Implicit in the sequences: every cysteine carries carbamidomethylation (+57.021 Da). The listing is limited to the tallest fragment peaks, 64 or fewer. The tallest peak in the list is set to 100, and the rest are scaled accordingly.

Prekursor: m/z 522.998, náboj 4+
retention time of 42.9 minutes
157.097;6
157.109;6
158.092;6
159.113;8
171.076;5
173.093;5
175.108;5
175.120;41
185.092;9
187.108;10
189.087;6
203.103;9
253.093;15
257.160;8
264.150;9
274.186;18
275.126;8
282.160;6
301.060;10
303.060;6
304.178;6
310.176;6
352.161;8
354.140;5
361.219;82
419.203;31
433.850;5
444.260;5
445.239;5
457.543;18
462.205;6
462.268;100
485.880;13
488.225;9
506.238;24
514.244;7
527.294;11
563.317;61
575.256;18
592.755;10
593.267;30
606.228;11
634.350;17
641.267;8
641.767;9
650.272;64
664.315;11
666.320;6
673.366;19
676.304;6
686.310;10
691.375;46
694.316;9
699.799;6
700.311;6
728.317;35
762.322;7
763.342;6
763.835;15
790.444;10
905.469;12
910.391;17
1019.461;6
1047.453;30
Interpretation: RFDSSTSEHHDVGATTSVR
Confidence: 99%
Modified residues: none; Chemical formula: C85H133N29O33; Calculated monoisotopic mass: 2087.9621 Da; Bonds covered: 16 of 18; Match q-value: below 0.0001; Order not shown by the fragments: R1-F2, S7-E8
Assigned peaks:
157.097;6 (VG internal)
157.109;6 (y(1)-H2O)
158.092;6 (y(1)-NH3)
159.113;8 (SV-CO internal)
171.076;5 (ST-H2O internal)
173.093;5 (AT internal)
175.108;5 (TT-CO internal)
175.120;41 (y(1))
185.092;9 (TT-H2O internal)
187.108;10 (SV internal)
189.087;6 (ST internal)
203.103;9 (TT internal)
253.093;15 (HD internal)
257.160;8 (y(2)-NH3)
264.150;9 (?)
274.186;18 (y(2))
275.126;8 (HH internal)
282.160;6 (y(5)++)
301.060;10 (?)
303.060;6 (?)
304.178;6 (b(2))
310.176;6 (?)
352.161;8 (HDV internal)
354.140;5 (SEH internal)
361.219;82 (y(3))
419.203;31 (b(3))
433.850;5 (b(11)+++)
444.260;5 (y(4)-H2O)
445.239;5 (y(4)-NH3)
457.543;18 (?)
462.205;6 (?)
462.268;100 (y(4))
485.880;13 (b(13)+++)
488.225;9 (b(4)-H2O)
506.238;24 (b(4))
514.244;7 (?)
527.294;11 (?)
563.317;61 (y(5))
575.256;18 (b(5)-H2O)
592.755;10 (b(10)++)
593.267;30 (b(5))
606.228;11 (?)
634.350;17 (y(6))
641.267;8 (b(11)-H2O++)
641.767;9 (b(11)-NH3++)
650.272;64 (b(11)++)
664.315;11 (?)
666.320;6 (a(6))
673.366;19 (y(7)-H2O)
676.304;6 (b(6)-H2O)
686.310;10 (?)
691.375;46 (y(7))
694.316;9 (b(6))
699.799;6 (b(12)++)
700.311;6 (?)
728.317;35 (b(13)++)
762.322;7 (?)
763.342;6 (b(7)-H2O)
763.835;15 (b(14)++)
790.444;10 (y(8))
905.469;12 (y(9))
910.391;17 (b(8))
1019.461;6 (a(9))
1047.453;30 (b(9))

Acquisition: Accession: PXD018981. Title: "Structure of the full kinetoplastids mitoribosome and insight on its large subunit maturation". Organisms in this study: Leishmania tarentolae and Trypanosoma cruzi cruzi. Digestion was done with trypsin. Fragmentation: HCD; instrument: Q Exactive.